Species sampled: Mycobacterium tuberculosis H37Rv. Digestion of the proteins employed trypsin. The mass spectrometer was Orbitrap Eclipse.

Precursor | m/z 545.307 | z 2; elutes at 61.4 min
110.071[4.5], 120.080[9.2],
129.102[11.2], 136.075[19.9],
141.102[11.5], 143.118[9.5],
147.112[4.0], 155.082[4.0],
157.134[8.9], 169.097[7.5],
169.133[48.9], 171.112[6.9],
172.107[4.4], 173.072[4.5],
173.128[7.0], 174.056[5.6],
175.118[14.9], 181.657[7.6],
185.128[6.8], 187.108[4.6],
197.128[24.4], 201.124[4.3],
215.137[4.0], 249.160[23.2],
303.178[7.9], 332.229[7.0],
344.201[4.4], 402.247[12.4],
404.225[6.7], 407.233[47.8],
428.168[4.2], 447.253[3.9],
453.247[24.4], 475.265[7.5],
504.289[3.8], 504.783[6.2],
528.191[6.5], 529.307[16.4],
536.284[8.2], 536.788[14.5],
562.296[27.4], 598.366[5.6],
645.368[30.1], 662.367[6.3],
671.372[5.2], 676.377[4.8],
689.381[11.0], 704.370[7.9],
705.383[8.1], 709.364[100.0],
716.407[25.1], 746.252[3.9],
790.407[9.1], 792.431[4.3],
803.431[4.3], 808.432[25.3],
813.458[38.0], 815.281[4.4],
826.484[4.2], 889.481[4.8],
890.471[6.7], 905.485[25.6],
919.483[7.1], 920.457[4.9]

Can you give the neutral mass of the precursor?
Neutral mass: 1088.599 Da; formula: (m/z − 1.00728) × 2.

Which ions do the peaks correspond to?
y1+ (175.118), y3+ (404.225), y4+ (475.265), y5+ (562.296), y6+ (709.364), y7+ (808.432), y8+ (905.485), y8++ (453.247), b2+ (185.128), a2+ (157.134), precursor-NH3++ (536.788), immonium F (120.080)

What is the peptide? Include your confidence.
LAPVFSAQTR, 0.99

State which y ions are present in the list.
y1, y3, y4, y5, y6, y7 and y8.